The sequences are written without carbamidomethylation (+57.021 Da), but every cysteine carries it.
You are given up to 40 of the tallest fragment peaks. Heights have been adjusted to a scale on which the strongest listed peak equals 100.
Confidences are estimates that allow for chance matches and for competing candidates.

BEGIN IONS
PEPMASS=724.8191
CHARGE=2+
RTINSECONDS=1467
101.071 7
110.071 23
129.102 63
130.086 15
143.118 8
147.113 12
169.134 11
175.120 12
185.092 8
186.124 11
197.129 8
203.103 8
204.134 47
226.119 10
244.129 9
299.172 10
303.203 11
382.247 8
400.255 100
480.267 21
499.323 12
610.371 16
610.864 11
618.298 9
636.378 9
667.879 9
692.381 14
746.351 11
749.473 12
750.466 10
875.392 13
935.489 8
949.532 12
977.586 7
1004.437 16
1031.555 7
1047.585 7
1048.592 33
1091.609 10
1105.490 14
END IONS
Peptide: DDLTEEQWQER (high)
PTMs: none | Calculated monoisotopic mass: 1447.6216 Da | Intensity explained: 13% | Cleavages seen: 6 of 10 | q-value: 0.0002 | Organism: Anaerostipes caccae | Neutral mass: 1447.624 Da | Order taken from the database: D1-L3, W8-E10
Peak assignments: 1004.437 y7, 1105.490 y8, 875.392 y6, 175.120 y1, 746.351 y5, 618.298 y4, 101.071 imm. Q
Likely also present: LDKNNIIHVPVGK, charge 2, m/z 723.93; its peaks: 147.113 y1, 204.134 y2, 303.203 y3, 400.255 y4, 499.323 y5, 636.378 y6, 1047.585 b9

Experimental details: Species in the dataset: Anaerostipes caccae and Pseudoramibacter alactolyticus. Sample conditions: material: cells; time: mid-exponential phase. The protease here was trypsin. Mass spectrometer Q Exactive, fragmentation HCD.